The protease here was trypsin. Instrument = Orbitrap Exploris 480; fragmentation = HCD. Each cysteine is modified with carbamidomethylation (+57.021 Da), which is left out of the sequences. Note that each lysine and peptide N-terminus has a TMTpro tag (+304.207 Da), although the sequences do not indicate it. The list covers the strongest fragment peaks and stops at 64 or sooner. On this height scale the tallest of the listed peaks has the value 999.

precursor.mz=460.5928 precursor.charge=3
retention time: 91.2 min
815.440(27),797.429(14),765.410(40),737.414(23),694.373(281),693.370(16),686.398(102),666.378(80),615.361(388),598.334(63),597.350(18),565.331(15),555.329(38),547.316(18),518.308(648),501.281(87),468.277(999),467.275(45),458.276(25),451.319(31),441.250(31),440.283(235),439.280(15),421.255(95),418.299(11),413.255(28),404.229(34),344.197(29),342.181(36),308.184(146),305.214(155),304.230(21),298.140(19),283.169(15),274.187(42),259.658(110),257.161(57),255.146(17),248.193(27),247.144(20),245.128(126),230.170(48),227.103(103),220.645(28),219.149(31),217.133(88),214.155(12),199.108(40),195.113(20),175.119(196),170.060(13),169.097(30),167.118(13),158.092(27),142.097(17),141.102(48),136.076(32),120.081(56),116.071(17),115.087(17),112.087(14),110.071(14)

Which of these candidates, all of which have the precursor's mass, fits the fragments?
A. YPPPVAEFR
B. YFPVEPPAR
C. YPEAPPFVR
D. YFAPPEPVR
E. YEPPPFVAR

C, that is, YPEAPPFVR. Matching b and y ions: 4 for A, 2 for B, 13 for C, 3 for D and 4 for E.

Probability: 99%
Interpreted peaks: 175.12 y1, 274.19 y2, 421.26 y3, 518.31 y4, 259.66 y4²⁺, 615.36 y5, 308.18 y5²⁺, 686.40 y6, 815.44 y7, 468.28 b1, 565.33 b2, 694.37 b3, 765.41 b4, 158.09 y1-NH3, 257.16 y2-NH3, 404.23 y3-NH3, 501.28 y4-NH3, 598.33 y5-NH3, 797.43 y7-H2O, 547.32 b2-H2O, 440.28 a1, 666.38 a3, 737.41 a4, 141.10 int AP-CO, 167.12 int PP-CO, 169.10 int AP, 195.11 int PP, 199.11 int PE-CO, 217.13 int PF-CO, 219.15 int FV-CO, 227.10 int PE, 245.13 int PF, 247.14 int FV, 298.14 int PEA, 342.18 int PPF, 344.20 int PFV, 441.25 int PPFV, 112.09 R-NH3 immonium, 120.08 F immonium, 136.08 Y immonium, 305.21 intact tag